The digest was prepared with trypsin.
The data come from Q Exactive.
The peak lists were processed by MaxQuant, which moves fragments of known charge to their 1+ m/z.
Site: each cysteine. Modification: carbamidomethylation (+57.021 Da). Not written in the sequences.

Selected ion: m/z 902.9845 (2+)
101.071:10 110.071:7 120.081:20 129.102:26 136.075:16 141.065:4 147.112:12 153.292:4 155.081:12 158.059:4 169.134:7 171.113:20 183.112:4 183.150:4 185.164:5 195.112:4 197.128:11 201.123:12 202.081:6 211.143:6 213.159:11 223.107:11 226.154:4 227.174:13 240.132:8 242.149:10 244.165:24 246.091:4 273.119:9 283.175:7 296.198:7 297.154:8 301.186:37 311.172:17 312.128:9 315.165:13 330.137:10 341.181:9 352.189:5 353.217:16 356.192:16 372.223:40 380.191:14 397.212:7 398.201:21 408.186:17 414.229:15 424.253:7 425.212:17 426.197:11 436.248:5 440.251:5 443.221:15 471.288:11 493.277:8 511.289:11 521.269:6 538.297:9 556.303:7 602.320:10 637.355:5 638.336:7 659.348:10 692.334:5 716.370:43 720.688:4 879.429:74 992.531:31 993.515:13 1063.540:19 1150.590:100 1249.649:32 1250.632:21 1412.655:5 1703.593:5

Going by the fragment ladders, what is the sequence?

With m/z 902.9845 and charge 2+, the precursor has a neutral mass of 1803.954 Da.

y series, C-terminal end first, starting from the mass of water plus a proton (19.018):
y1 147.112: +128.094 = K
y2 244.165: +97.053 = P
y3 301.186: +57.021 = G
y4 372.223: +71.037 = A
y5 471.288: +99.065 = V
y7 659.348: +188.060 = a gap that could be G + M, or S + T
y8 716.370: +57.022 = G
y9 879.429: +163.059 = Y
y10 992.531: +113.102 = L/I
y12 1150.590: +158.059 = a gap that could be A + S, or G + T
y13 1249.649: +99.059 = V
MH+ - last y ion: 555.31 = residues not identified by this step

The b ladder begins at 1.007 (a proton) and is read from the N-terminus:
b2 171.113: +170.106 = a gap that could be A + V, or G + L/I
b3 242.149: +71.036 = A
b4 356.192: +114.043 = N
b5 443.221: +87.029 = S
b6 556.303: +113.082 = L/I

From these steps alone: [gap 170.106]ANSLV[gap 158.059]LYG[gap 188.060]VAGPK. L = Leu or Ile.

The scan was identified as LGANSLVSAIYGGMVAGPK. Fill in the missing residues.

LG weighs 170.106, for the gap of 170.106.
SA weighs 158.069, for the gap of 158.059.
GM weighs 188.062, for the gap of 188.060.
Calculated mass 1803.955 Da; observed 1803.954 Da.

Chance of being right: 0.99
What each peak is: y1-H2O+ at 129.102, imm. Y at 136.075, y1+ at 147.112, int GP at 155.081, b2+ at 171.113, int SL-H2O at 183.112, int LV-CO at 185.164, int SL at 201.123, int NS at 202.081, int LV at 213.159, y2-H2O+ at 226.154, b3+ at 242.149, y2+ at 244.165, int GGM at 246.091, int ANS at 273.119, y3-H2O+ at 283.175, int NSL-H2O at 297.154, y3+ at 301.186, int NSL at 315.165, int GANS at 330.137, b4+ at 356.192, y4+ at 372.223, b5-H2O+ at 425.212, b5-NH3+ at 426.197, b5+ at 443.221, y5+ at 471.288, b6-H2O+ at 538.297, b6+ at 556.303, b7-H2O+ at 637.355, y7+ at 659.348, y8+ at 716.370, y9+ at 879.429, y10+ at 992.531, y11+ at 1063.540, y12+ at 1150.590, y13+ at 1249.649